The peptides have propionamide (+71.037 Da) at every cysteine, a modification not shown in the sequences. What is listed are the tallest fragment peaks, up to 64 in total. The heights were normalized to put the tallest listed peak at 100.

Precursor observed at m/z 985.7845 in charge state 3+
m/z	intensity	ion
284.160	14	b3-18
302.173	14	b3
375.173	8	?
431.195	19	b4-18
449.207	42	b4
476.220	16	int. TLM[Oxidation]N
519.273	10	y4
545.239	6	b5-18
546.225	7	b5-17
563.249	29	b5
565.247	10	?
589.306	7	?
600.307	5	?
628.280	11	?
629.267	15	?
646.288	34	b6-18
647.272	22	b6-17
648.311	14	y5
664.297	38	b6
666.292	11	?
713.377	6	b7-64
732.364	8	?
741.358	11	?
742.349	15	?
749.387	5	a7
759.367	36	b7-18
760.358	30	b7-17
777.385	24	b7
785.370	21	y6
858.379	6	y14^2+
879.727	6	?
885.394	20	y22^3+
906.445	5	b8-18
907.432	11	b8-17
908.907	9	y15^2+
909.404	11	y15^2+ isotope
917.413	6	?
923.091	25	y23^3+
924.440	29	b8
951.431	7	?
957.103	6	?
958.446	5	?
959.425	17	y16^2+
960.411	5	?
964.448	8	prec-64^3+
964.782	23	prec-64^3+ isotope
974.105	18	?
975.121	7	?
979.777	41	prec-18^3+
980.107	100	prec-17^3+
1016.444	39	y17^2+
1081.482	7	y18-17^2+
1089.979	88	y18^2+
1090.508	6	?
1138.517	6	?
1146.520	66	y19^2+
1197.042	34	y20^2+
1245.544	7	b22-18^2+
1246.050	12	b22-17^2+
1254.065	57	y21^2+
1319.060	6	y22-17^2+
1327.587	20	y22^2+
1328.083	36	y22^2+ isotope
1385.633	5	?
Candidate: STLM[Oxidation]NTLFNTTFETEEASHHEACVR, probability 99%
PTMs: oxidation on M4 | Explained intensity: 86% | Bond coverage: 13 of 24 | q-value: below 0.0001 | Precursor neutral mass: 2954.332 Da

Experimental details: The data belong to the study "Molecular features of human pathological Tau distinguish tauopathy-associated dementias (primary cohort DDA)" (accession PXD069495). Sample species: Homo sapiens. The sample: material: cerebral cortex; clinical group: chronic traumatic encephalopathy; extract: sarkosyl-insoluble fraction. Enzyme: trypsin. Note that the instrument was timsTOF Pro.